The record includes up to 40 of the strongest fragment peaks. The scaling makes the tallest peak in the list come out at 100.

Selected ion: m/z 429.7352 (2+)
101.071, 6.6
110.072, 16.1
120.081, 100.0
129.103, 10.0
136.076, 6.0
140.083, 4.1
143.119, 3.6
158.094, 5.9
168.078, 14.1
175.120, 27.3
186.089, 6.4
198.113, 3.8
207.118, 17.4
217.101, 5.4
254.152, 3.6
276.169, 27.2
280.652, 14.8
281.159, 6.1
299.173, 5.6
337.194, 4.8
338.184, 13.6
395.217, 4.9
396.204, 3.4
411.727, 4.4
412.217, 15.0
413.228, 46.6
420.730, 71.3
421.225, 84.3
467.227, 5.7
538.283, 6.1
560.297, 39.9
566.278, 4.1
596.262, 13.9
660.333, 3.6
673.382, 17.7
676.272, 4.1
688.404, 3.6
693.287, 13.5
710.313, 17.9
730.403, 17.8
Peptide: QGLFHTR - high, 99%
Mods: none
Molecular formula: C38H59N13O10
Precursor error: +5.9 ppm
Matched intensity: 77%
Bonds covered: 6 of 6
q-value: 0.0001
Species: Acididesulfobacillus acetoxydans
Residues the ladder does not order: none
Matched peaks:
101.071 → a1
110.072 → imm H
120.081 → imm F
158.094 → a2
168.078 → b2-H2O
175.120 → y1
186.089 → b2
276.169 → y2
280.652 → y4++
281.159 → b3-H2O
299.173 → b3
337.194 → y5++
395.217 → y3-H2O
396.204 → y3-NH3
413.228 → y3
420.730 → parent-H2O++
421.225 → parent-NH3++
560.297 → y4
566.278 → b5-NH3
673.382 → y5
730.403 → y6

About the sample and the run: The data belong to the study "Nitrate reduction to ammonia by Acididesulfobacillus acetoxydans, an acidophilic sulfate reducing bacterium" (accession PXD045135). The biological material was derived from Acididesulfobacillus acetoxydans. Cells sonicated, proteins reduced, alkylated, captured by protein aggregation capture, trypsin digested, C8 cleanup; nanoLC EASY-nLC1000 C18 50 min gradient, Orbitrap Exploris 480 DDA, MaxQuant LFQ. The sample: strain: DSM 29876; material: cells; medium: anoxic basal medium with glycerol and yeast extract; time: mid-exponential phase; treatment: nitrate as electron acceptor (20 mM nitrate). Enzyme: trypsin. The instrument in this experiment was Orbitrap Exploris 480; ions were fragmented by HCD.